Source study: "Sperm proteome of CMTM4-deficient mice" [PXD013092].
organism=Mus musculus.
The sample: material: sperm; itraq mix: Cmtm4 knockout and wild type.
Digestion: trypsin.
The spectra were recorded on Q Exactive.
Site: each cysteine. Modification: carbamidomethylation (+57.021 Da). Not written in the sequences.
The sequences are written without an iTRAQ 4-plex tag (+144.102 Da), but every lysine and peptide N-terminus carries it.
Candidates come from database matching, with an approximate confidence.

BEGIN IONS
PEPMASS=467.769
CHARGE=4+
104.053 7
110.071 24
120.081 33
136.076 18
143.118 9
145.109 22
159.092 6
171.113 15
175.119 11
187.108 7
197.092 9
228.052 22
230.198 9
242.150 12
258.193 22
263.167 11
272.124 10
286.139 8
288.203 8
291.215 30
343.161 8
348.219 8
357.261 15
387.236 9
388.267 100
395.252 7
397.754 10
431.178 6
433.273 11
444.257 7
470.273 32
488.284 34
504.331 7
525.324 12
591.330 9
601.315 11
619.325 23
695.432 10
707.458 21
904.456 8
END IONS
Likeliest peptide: IETMLGDVAVAVHPK, very high
PTMs: only the fixed ones; Explained intensity: 72%; Cleavages seen: 11 of 14; Source protein: Valine--tRNA ligase (Vars1, Q9Z1Q9); Protein positions: 537-551
Labelled peaks: 388.267 (y2); 488.284 (b3); 470.273 (b3-H2O); 291.215 (y1); 110.071 (imm H); 619.325 (b4); 145.109 (tag ion); 258.193 (b1); 171.113 (LG internal); 242.150 (AVA internal); 525.324 (y3); 433.273 (y7²⁺); 263.167 (y3²⁺); 601.315 (b4-H2O); 397.754 (y6²⁺); 695.432 (y5); 272.124 (GDV internal); 387.236 (b2); 143.118 (LG-CO internal); 230.198 (a1); 591.330 (a4); 343.161 (GDVA internal); 904.456 (b7); 286.139 (LGD internal); 348.219 (y5²⁺); 104.053 (imm M)